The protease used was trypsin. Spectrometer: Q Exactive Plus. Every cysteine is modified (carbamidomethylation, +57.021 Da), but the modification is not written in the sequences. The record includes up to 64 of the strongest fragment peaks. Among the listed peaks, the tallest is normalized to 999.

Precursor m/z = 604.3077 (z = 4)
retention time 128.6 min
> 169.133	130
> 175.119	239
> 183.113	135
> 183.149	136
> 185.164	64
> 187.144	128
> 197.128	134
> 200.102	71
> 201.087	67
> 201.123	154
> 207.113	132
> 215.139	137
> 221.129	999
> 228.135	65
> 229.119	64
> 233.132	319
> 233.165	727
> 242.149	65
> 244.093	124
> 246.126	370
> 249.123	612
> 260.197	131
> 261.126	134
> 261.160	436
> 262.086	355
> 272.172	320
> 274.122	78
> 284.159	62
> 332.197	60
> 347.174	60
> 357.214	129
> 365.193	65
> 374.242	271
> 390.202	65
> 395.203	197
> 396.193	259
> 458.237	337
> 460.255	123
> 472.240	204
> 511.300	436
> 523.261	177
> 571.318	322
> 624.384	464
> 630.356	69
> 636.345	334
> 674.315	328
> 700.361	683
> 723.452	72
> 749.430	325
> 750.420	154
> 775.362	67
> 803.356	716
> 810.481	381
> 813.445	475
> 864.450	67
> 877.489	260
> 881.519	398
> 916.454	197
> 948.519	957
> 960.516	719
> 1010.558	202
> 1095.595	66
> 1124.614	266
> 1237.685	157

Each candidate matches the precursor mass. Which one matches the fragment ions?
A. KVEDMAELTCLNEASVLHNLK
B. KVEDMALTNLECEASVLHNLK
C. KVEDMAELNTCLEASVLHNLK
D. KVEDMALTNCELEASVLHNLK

The answer is A.

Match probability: 0.99
Identified fragments:
260.197,y2
374.242,y3
511.300,y4
624.384,y5
723.452,y6
810.481,y7
881.519,y8
1010.558,y9
1124.614,y10
1237.685,y11
357.214,b3
472.240,b4
674.315,b6
803.356,b7
916.454,b8
775.362,a7
365.193,int(LHN)